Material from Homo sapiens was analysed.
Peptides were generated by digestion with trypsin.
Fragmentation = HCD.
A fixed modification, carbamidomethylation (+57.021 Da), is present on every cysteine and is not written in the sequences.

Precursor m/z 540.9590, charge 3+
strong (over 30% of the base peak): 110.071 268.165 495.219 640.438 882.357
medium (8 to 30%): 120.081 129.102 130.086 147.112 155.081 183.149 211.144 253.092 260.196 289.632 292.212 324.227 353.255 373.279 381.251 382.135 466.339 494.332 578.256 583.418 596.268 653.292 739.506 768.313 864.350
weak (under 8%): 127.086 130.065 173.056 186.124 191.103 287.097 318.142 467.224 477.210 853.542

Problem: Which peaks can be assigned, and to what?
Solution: {"y1": 147.112, "y2": 260.196, "y3": 373.279, "y5": 583.418, "y5++": 292.212, "y6": 640.438, "y7": 739.506, "y8": 853.542, "b2": 253.092, "b3": 382.135, "b4": 495.219, "b5": 596.268, "b6": 653.292, "b7": 768.313, "b8": 882.357, "y1-H2O": 129.102, "y1-NH3": 130.086, "b4-H2O": 477.210, "b5-H2O": 578.256, "b5-H2O++": 289.632, "b6-H2O++": 318.142, "b8-H2O": 864.350, "a4": 467.224, "int(GP-CO)": 127.086, "int(GP)": 155.081, "int(GD)": 173.056, "int(PL-CO)": 183.149, "int(PL)": 211.144, "int(GPL)": 268.165, "int(GDN)": 287.097, "int(PLI)": 324.227, "int(GPLI)": 381.251, "Imm-H": 110.071}

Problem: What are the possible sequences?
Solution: HN(+0.98)ELTGDNVGPLILK (99%)

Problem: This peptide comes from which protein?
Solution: CDGSH iron-sulfur domain-containing protein 2 (CISD2, Q8N5K1), residues 117 to 131.